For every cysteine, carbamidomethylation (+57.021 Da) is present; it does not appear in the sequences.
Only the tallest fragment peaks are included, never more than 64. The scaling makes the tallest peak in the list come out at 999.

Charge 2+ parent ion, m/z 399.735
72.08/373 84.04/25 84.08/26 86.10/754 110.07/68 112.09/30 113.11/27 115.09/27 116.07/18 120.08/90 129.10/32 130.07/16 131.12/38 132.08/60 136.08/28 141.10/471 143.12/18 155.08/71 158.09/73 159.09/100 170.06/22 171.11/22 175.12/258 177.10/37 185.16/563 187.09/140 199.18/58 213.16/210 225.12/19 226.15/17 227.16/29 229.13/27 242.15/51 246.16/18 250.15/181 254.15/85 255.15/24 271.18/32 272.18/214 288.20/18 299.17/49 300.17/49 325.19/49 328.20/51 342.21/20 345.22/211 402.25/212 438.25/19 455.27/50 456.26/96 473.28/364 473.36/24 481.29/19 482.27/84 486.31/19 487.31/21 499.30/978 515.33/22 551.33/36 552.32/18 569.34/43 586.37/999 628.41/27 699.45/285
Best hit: LWPGVAR
Match confidence: confident, 99%
Alternative assignments: none found
PTMs: none
Formula: C38H59N11O8
Monoisotopic mass: 797.4548 Da
Intensity explained: 48%
Cleavages seen: 5 of 6
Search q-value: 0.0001
Taxon: Toxoplasma gondii
Neutral mass: 797.455 Da
Explained peaks:
mz,ion
175.12,y1
246.16,y2
345.22,y3
402.25,y4
499.30,y5
250.15,y5++
300.17,b2
158.09,y1-NH3
229.13,y2-NH3
328.20,y3-NH3
482.27,y5-NH3
272.18,a2
143.12,internal VA-CO
155.08,internal PG
171.11,internal VA
254.15,internal PGV
325.19,internal PGVA
72.08,Imm-V
86.10,Imm-L/I
112.09,Imm-R-NH3
159.09,Imm-W

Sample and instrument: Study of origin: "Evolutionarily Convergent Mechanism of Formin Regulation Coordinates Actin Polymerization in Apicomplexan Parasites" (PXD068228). organism=Toxoplasma gondii ME49. Sample conditions: strain: ME49; extract: in-gel tryptic digest. Protein digestion was performed with trypsin. MS instrument: Orbitrap Eclipse.